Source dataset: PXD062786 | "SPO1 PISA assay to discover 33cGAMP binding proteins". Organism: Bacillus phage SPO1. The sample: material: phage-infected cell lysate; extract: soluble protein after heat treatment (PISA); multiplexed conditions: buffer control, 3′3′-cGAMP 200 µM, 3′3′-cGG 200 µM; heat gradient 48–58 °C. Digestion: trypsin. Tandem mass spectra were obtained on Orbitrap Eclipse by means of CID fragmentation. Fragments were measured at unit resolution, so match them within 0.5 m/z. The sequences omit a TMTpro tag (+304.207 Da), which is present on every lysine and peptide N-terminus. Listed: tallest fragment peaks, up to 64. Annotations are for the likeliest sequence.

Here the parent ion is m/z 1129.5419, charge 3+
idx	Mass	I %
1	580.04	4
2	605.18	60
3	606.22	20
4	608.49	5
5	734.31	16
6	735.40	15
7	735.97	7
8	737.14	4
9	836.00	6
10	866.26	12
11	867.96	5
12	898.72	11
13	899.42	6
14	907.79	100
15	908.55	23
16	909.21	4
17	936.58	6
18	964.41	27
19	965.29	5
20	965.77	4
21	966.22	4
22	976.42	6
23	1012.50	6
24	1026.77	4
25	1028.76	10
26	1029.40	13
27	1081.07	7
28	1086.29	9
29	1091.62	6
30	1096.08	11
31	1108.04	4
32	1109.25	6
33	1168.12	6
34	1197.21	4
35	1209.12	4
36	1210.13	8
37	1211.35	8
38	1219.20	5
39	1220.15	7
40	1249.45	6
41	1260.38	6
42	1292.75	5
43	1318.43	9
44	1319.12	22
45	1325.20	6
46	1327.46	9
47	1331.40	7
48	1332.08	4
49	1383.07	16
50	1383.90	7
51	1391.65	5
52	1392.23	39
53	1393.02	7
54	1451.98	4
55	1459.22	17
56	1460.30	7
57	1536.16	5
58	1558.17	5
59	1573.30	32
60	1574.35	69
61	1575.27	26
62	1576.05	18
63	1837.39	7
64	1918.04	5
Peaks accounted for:
* 605.18 = y3+ +PGK
* 734.31 = y4+ +E
* 907.79 = y13++
* 964.41 = y14++ +N
* 1028.76 = y15++ +Q
* 1260.38 = y19++
* 1331.40 = b8+
* 1573.30 = b10+ +QN
* 1096.08 = b15++
* 1327.46 = b19++
* 1391.65 = b20++ +E
* 898.72 = y13-NH3++ or y13-H2O++
* 1383.07 = b20-NH3++ or b20-H2O++
* 1459.22 = b9+ or b22-H2O++
* 606.22 = y3+ isotope
ID: W[Dioxidation]DNDSTYIQNPPFFEEM[Oxidation]SVEPGK [long shot]